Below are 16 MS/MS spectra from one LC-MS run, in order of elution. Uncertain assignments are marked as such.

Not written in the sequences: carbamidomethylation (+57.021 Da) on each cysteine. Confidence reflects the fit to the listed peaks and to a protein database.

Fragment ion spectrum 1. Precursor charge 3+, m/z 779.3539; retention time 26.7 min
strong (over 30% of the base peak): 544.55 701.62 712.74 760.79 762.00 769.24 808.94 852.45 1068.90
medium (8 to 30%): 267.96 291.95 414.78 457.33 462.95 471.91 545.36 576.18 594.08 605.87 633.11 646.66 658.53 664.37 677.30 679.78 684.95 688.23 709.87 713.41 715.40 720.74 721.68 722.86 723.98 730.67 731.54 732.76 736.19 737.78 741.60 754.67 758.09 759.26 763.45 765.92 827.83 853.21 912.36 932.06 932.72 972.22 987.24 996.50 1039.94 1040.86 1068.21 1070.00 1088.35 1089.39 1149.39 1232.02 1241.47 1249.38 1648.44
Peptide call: AEGSQCSSENVVPSTDKPNSSR (0.90)
Molecular formula: C91H150N30O40S | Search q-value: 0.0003
Explained peaks:
* 633.11 = b(6)
* 664.37 = b(13)-H2O²⁺
* 688.23 = y(6)
* 712.74 = y(20)³⁺
* 808.94 = y(15)²⁺
* 852.45 = y(16)²⁺
* 932.72 = y(17)²⁺
* 996.50 = y(18)²⁺
* 1039.94 = y(19)²⁺
* 1068.90 = y(20)²⁺
* 1088.35 = y(10)
* 1089.39 = y(10) M+1
* 1149.39 = b(11)

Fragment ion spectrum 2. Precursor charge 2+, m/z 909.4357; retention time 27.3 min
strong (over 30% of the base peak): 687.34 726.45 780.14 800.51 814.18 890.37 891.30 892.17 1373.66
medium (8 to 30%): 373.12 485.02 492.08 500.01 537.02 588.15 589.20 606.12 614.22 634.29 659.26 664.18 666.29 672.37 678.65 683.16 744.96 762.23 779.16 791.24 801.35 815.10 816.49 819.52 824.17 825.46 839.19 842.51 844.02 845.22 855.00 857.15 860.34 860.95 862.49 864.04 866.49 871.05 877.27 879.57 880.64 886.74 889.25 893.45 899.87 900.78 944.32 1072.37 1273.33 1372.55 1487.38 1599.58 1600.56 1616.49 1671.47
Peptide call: RQAEEAEEQSNTNLAK (0.85)
Molecular formula: C72H120N24O31 | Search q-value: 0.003
Explained peaks:
* 485.02 = b(4)
* 614.22 = b(5)
* 687.34 = b(12)²⁺
* 800.51 = b(14)²⁺
* 814.18 = b(7)
* 815.10 = b(7) M+1
* 1373.66 = b(12)
* 1487.38 = b(13)
* 1600.56 = b(14)
* 1671.47 = b(15)

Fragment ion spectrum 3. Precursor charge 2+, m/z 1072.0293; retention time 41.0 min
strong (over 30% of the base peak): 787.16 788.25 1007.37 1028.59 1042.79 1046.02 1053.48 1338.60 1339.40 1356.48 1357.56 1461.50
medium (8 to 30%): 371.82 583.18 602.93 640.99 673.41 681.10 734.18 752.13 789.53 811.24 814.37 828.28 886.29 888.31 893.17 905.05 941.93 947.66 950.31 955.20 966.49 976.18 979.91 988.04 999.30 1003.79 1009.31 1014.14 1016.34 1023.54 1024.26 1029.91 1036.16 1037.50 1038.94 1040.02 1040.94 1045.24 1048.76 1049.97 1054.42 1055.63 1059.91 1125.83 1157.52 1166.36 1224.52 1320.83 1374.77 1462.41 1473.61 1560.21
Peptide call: AASAGPQVSCVQTVPSDGQGVK (0.90)
Molecular formula: C88H147N27O33S | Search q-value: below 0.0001
Explained peaks:
* 583.18 = b(7)
* 602.93 = y(6)
* 752.13 = b(9)-NH3
* 787.16 = y(8)
* 788.25 = y(8) M+1
* 886.29 = y(9)
* 1338.60 = b(14)-H2O
* 1339.40 = b(14)-H2O M+1
* 1356.48 = b(14)
* 1357.56 = b(14) M+1
* 1461.50 = y(14)
* 1462.41 = y(14) M+1

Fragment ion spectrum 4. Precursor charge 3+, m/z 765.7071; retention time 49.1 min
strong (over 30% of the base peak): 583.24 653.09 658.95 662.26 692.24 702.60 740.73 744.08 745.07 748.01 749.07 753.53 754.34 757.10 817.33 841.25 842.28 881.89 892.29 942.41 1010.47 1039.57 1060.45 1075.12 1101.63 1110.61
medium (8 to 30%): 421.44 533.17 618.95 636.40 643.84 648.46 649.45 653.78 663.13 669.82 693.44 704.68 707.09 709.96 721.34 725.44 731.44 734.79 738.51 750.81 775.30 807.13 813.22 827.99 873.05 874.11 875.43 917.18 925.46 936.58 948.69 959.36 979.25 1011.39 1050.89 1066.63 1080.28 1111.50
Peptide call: KWNVLETQSETSETESDIAK (0.99)
Molecular formula: C97H155N25O39 | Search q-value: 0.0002
Explained peaks:
* 533.17 = y(5)
* 658.95 = b(11)²⁺
* 662.26 = y(6)
* 663.13 = y(6) M+1
* 702.60 = b(12)²⁺
* 817.33 = b(14)²⁺
* 827.99 = y(15)²⁺
* 873.05 = b(15)-H2O²⁺
* 875.43 = y(8)-NH3 or y(16)-H2O²⁺
* 881.89 = b(15)²⁺
* 892.29 = y(8)
* 1039.57 = b(18)²⁺
* 1075.12 = b(19)²⁺

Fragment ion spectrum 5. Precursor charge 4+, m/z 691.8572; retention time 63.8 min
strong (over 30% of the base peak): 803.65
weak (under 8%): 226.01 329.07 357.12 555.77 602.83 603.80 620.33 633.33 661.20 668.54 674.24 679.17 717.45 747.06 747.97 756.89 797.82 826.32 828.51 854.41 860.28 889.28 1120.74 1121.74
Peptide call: VSGLPAPDVSWYLNGRPVQSDELHK (0.90)
Molecular formula: C124H190N34O38 | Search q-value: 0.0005
Explained peaks:
* 329.07 = a(4)
* 357.12 = b(4)
* 747.06 = y(13)²⁺
* 803.65 = y(21)³⁺
* 860.28 = y(23)³⁺
* 889.28 = y(24)³⁺

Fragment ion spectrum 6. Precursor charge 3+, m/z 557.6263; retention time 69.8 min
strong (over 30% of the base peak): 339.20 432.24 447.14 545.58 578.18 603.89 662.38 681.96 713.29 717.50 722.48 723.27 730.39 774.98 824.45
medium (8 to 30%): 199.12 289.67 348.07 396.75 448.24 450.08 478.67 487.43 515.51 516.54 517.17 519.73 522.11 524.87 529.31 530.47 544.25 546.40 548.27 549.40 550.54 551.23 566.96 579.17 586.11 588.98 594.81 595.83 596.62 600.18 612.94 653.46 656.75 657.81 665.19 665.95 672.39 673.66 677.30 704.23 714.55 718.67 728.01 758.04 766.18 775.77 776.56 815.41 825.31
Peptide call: ELVGYYIEASVVGSGK (0.90)
Molecular formula: C76H119N17O25 | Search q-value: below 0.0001
Explained peaks:
* 348.07 = y(4)
* 447.14 = y(5)
* 448.24 = y(5) M+1
* 519.73 = b(9)²⁺
* 603.89 = b(11)-H2O²⁺
* 612.94 = b(11)²⁺
* 662.38 = b(12)²⁺
* 665.19 = y(13)²⁺
* 681.96 = b(13)-H2O²⁺
* 704.23 = y(8)

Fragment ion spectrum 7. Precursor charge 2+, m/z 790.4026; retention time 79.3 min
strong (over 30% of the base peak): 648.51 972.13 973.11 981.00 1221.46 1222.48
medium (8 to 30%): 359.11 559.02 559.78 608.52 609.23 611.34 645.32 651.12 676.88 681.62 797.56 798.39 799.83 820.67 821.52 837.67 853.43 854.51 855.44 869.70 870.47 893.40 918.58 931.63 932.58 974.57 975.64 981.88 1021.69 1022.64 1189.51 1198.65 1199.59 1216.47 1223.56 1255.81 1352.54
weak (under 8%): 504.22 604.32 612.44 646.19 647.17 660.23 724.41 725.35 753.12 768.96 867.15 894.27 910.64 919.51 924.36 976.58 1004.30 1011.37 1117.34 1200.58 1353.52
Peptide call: NIMPLSAAMFLSER (0.99)
Molecular formula: C69H114N18O20S2 | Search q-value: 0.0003
Explained peaks:
* 359.11 = b(3)
* 504.22 = y(4)
* 611.34 = y(11)²⁺
* 651.12 = y(5)
* 676.88 = y(12)²⁺
* 724.41 = y(13)-H2O²⁺
* 853.43 = y(7)
* 924.36 = y(8)
* 1011.37 = y(9)
* 1189.51 = b(11)
* 1221.46 = y(11)
* 1222.48 = y(11) M+1
* 1352.54 = y(12)
* 1353.52 = y(12) M+1

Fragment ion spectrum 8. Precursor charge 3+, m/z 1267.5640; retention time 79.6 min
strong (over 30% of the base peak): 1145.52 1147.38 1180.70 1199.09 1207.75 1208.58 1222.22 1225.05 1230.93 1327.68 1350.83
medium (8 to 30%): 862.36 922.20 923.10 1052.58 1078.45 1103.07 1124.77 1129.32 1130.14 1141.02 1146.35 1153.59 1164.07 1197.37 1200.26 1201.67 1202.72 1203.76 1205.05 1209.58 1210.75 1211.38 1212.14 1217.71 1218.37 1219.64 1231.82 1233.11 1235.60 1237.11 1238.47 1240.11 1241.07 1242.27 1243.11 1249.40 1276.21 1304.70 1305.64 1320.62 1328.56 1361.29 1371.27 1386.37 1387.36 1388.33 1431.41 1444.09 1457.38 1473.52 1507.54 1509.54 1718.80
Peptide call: DASSYLM(+15.99)MEHVSGALSDLSFGEAPAAPQPSMSSEER (0.65) or DASSYLMM(+15.99)EHVSGALSDLSFGEAPAAPQPSMSSEER (0.25)
Positional isomers that this scan does not fully resolve.
Explained peaks under the best match:
* 922.20 = y(8)
* 923.10 = y(8) M+1
* 1129.32 = y(10)-H2O
* 1147.38 = y(10)
* 1153.59 = y(22)²⁺
* 1199.09 = b(23)-H2O²⁺
* 1207.75 = b(23)²⁺
* 1217.71 = y(24)²⁺
* 1218.37 = y(11)
* 1327.68 = b(26)²⁺
* 1386.37 = y(13)
* 1387.36 = y(13) M+1
* 1457.38 = y(14)
* 1509.54 = y(29)²⁺

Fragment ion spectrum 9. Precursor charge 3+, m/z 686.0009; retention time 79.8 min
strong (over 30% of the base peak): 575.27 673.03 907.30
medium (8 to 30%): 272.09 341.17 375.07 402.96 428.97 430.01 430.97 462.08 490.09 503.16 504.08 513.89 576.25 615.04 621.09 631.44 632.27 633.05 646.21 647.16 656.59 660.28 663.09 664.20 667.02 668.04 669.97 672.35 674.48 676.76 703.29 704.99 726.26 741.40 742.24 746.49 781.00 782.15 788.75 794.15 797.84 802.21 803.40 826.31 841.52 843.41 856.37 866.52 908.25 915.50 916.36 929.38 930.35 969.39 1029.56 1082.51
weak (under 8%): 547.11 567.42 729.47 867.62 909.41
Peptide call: IEFEQFLPM(+15.99)MQAISNNK (0.70) or IEFEQFLPMM(+15.99)QAISNNK (0.20)
Positional isomers that this scan does not fully resolve.
Explained peaks under the best match:
* 375.07 = y(3)
* 462.08 = y(4)
* 567.42 = b(9)-H2O²⁺
* 575.27 = y(5) or y(10)²⁺
* 646.21 = y(6)
* 741.40 = b(12)²⁺
* 794.15 = b(6)
* 797.84 = b(13)²⁺
* 841.52 = b(14)²⁺
* 907.30 = b(7) or y(15)²⁺

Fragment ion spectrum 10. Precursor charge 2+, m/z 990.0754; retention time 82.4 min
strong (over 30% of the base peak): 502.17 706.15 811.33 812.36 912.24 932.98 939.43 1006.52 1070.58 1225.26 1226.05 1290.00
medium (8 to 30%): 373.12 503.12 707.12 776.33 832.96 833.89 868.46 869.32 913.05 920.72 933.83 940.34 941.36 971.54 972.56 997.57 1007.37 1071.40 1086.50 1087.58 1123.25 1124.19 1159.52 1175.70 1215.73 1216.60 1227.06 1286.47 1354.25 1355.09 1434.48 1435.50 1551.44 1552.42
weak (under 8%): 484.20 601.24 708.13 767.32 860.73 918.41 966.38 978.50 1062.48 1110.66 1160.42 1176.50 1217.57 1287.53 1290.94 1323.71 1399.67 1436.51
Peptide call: KEVALDNVDPAILDLIIK (0.90)
Molecular formula: C90H155N21O28 | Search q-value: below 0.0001
Explained peaks:
* 373.12 = y(3)
* 601.24 = y(5)
* 776.33 = y(14)²⁺
* 860.73 = b(16)²⁺
* 966.38 = b(9)-H2O
* 978.50 = y(9)-NH3
* 1110.66 = y(10)
* 1323.71 = y(12)

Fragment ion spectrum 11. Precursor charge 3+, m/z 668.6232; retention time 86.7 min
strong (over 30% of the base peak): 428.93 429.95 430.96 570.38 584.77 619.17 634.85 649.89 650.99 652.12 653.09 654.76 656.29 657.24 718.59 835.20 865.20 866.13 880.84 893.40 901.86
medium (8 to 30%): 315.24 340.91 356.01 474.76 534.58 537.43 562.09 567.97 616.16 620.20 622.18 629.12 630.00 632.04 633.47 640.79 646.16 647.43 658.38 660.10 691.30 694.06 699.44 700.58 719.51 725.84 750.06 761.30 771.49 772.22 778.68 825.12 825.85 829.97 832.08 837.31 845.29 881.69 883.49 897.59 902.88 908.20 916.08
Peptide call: DDDPYCVACFGELFAPK (0.90)
Molecular formula: C89H126N20O29S2 | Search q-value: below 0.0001
Explained peaks:
* 315.24 = y(3)
* 534.58 = y(9)²⁺
* 570.38 = y(10)²⁺
* 622.18 = b(10)²⁺
* 650.99 = b(11)²⁺
* 761.30 = y(7)
* 829.97 = y(14)²⁺
* 845.29 = b(14)²⁺
* 865.20 = b(7)
* 880.84 = b(15)²⁺

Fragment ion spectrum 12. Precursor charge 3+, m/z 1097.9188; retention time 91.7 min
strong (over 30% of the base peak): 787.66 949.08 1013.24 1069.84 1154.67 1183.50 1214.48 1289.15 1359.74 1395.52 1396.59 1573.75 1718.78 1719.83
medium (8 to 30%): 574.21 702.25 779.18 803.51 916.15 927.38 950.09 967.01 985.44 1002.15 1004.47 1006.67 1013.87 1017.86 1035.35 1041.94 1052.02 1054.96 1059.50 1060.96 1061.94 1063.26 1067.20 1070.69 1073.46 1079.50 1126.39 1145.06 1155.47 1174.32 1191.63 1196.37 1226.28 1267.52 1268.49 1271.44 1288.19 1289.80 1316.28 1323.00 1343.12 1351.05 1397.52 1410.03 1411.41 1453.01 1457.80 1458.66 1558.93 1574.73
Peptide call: VAEEVADGGVGGILQPLIPLESGSSLTQTLNAR (0.90)
Molecular formula: C142H239N39O50 | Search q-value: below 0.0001
Explained peaks:
* 574.21 = y(5)
* 702.25 = y(6)
* 803.51 = b(17)²⁺
* 927.38 = b(10)
* 949.08 = y(18)²⁺
* 985.44 = y(9)-H2O
* 1013.24 = y(19)²⁺
* 1069.84 = y(20)²⁺
* 1073.46 = y(10)-NH3 or b(22)²⁺
* 1126.39 = y(21)²⁺ or a(13)
* 1145.06 = b(24)²⁺
* 1154.67 = y(22)²⁺
* 1183.50 = y(23)²⁺
* 1267.52 = b(14)
* 1268.49 = b(14) M+1
* 1289.80 = y(26)²⁺
* 1359.74 = b(28)²⁺
* 1395.52 = b(15)
* 1396.59 = b(15) M+1
* 1410.03 = b(29)²⁺
* 1457.80 = b(30)-H2O²⁺
* 1573.75 = y(15)
* 1574.73 = y(15) M+1
* 1718.78 = b(18)
* 1719.83 = b(18) M+1

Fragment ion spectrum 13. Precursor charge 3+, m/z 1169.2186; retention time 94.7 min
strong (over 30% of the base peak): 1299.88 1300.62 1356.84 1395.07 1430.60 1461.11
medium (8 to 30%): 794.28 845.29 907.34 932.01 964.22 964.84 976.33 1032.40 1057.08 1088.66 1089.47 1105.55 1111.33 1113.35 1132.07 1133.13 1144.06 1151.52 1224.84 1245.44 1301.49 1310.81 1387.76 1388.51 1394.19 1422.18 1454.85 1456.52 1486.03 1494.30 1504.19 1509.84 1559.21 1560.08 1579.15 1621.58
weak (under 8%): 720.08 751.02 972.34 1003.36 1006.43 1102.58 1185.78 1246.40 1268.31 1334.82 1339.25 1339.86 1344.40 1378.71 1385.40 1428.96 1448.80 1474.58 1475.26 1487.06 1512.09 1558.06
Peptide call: IEFEQFLPMMQAISNNKDQGGYEDFVEGLR (0.90)
Molecular formula: C155H233N39O50S2 | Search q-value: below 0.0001
Explained peaks:
* 720.08 = y(6)
* 794.28 = b(6)
* 907.34 = b(7)
* 964.84 = y(17)²⁺
* 976.33 = a(8)
* 1088.66 = y(28)³⁺
* 1185.78 = y(21)²⁺
* 1299.88 = y(23)²⁺
* 1356.84 = y(24)²⁺
* 1430.60 = y(25)²⁺
* 1494.30 = y(26)²⁺

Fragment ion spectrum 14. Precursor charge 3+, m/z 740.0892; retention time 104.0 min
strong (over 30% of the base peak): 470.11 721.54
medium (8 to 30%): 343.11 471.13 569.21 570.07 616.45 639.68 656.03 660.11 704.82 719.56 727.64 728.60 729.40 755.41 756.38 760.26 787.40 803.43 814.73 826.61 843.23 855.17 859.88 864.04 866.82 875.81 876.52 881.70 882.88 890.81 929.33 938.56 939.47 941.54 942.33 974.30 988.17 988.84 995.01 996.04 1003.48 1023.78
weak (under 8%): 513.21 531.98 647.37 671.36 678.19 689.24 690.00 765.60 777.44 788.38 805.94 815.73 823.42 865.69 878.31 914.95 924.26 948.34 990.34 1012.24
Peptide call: TQLSYALGIVFAEQIAGIVPK (0.60)
Explained peaks:
* 343.11 = b(3) or y(3)
* 647.37 = b(6)-NH3
* 721.54 = y(14)²⁺
* 777.44 = b(7)
* 938.56 = y(18)²⁺ or b(18)²⁺
* 988.17 = b(19)²⁺
* 995.01 = y(19)²⁺

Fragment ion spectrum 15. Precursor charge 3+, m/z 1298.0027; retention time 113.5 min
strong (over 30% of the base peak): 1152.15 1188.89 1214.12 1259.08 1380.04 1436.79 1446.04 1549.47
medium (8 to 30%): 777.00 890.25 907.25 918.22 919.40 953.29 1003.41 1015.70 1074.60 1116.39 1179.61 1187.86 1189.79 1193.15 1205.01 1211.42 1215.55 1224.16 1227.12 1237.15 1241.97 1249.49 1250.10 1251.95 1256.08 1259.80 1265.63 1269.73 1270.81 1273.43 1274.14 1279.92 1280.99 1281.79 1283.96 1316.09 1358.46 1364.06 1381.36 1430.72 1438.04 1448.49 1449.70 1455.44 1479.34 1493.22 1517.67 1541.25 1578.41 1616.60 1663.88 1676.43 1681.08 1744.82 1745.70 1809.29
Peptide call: QFEMEELILELAAQVLEDKGVGFGLVDSEKDAAVAK (0.90)
Molecular formula: C173H279N41O58S | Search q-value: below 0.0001
Explained peaks:
* 907.25 = b(7)
* 1003.41 = b(8)-NH3
* 1074.60 = y(21)²⁺
* 1259.08 = y(25)²⁺
* 1380.04 = y(27)²⁺
* 1430.72 = b(26)²⁺
* 1436.79 = y(28)²⁺
* 1493.22 = y(29)²⁺
* 1517.67 = b(13)
* 1549.47 = y(30)²⁺
* 1744.82 = b(15) or y(33)²⁺
* 1809.29 = y(34)²⁺

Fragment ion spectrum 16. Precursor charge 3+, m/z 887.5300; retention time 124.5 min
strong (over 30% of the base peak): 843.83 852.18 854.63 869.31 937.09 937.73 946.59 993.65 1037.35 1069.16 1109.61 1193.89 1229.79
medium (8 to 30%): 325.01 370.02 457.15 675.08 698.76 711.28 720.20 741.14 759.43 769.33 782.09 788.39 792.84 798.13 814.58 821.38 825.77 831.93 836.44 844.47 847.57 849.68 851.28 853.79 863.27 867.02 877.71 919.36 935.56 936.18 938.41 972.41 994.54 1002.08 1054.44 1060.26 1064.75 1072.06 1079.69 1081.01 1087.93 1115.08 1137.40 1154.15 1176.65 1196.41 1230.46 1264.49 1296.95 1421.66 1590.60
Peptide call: GLAIPQVWLSGVAVVVLAVLSSGGLAAL (0.60)
Explained peaks:
* 788.39 = y(9)
* 847.57 = b(8)-H2O
* 852.18 = b(17)²⁺
* 937.09 = b(19)²⁺
* 993.65 = b(20)²⁺
* 1037.35 = b(21)²⁺
* 1081.01 = b(22)²⁺
* 1109.61 = b(23)²⁺
* 1229.79 = b(26)²⁺

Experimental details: Enzymatic digestion was performed using trypsin. Tandem mass spectra were obtained by CID. MS2 resolution: low (0.5 m/z tolerance).